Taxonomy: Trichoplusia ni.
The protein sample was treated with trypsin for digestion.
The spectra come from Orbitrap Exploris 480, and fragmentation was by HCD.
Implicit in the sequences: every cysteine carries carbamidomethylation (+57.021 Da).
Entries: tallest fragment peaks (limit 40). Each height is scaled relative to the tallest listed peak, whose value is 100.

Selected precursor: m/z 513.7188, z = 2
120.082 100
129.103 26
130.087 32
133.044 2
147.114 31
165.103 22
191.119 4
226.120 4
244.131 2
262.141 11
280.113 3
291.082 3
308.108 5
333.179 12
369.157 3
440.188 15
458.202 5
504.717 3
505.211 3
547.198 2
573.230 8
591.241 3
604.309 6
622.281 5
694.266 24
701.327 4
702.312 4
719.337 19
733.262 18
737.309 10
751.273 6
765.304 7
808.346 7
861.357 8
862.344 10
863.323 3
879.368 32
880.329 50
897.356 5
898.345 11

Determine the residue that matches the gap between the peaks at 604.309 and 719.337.
The gap equals 115.028 and corresponds to aspartate (D), which has a residue mass of 115.027.

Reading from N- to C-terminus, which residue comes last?
K, lysine.

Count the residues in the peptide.
A total of 8 residues.

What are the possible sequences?
- FCDRDADK - 0.99

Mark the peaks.
120.082: imm F
129.103: y1-H2O
130.087: y1-NH3
133.044: imm C(cam)
147.114: y1
244.131: y2-H2O
262.141: y2
280.113: a2
308.108: b2
333.179: y3
440.188: y7++
458.202: int(DRDA)
504.717: precursor-H2O++
505.211: precursor-NH3++
547.198: int(CDRD)
604.309: y5
694.266: b5
701.327: y6-H2O
702.312: y6-NH3
719.337: y6
737.309: a6
765.304: b6
861.357: y7-H2O
862.344: y7-NH3
879.368: y7
880.329: b7

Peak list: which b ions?
b2, b5, b6 and b7.

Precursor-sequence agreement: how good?
Compared with the calculated m/z (513.7191), the error amounts to -0.6 ppm.

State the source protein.
Probable splicing factor, arginine/serine-rich 7 (LOC113503821, A0A7E5WLV7), residues 201 to 208.

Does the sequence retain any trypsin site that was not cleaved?
1, after R4.